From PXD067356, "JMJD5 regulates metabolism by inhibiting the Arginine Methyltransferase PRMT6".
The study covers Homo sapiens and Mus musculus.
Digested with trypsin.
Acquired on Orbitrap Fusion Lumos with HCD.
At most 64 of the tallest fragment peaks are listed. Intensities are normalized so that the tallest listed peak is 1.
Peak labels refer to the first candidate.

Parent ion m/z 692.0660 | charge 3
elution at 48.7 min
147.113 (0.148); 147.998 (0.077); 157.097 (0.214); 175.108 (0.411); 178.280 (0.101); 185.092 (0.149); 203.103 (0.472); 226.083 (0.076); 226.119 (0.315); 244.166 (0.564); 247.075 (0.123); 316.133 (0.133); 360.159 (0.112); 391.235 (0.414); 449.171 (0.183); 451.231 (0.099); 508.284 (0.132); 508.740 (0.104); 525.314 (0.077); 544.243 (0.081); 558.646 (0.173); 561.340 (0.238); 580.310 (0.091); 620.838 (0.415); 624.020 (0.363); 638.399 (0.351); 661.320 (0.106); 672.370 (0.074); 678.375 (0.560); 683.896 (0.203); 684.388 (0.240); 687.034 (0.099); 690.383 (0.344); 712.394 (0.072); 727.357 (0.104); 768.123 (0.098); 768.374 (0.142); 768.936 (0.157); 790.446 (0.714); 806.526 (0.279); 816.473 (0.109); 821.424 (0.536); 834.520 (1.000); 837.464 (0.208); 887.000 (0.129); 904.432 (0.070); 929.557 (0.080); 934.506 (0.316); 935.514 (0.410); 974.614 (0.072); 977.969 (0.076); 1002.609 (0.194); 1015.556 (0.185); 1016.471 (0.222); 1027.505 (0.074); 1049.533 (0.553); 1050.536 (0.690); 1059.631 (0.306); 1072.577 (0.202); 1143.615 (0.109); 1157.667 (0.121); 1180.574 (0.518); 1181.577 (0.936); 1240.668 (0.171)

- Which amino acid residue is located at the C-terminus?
  K, that is, lysine.

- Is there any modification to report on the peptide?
  Yes, the peptide bears acetylation on the N-terminus.

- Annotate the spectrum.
  147.113,y1 +K
580.310,y5
790.446,y7 +PL
1015.556,y9 +PQ
508.284,y9^2+
1072.577,y10 +G
1143.615,y11 +A
1240.668,y12 +P
620.838,y12^2+
185.092,b2 +(ac)-AA
525.314,b5 +ARL
638.399,b6 +L
834.520,b8 +PV
1002.609,b10 +PA
1059.631,b11 +G
157.097,a2
806.526,a8
974.614,a10
226.119,internal-PAG
451.231,internal-PAGPQ

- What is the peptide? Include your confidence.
  (ac)-AAARLLPVPAGPQPLSFQAK (almost certain, 99%)
Probably co-isolated: TTMDLMEGIFPK [z=2] - b2 203.103, y2 244.166, y3 391.235, b4 449.171, y5 561.340, y6 690.383, y7 821.424, y8 934.506, y9 1049.533, y10 1180.574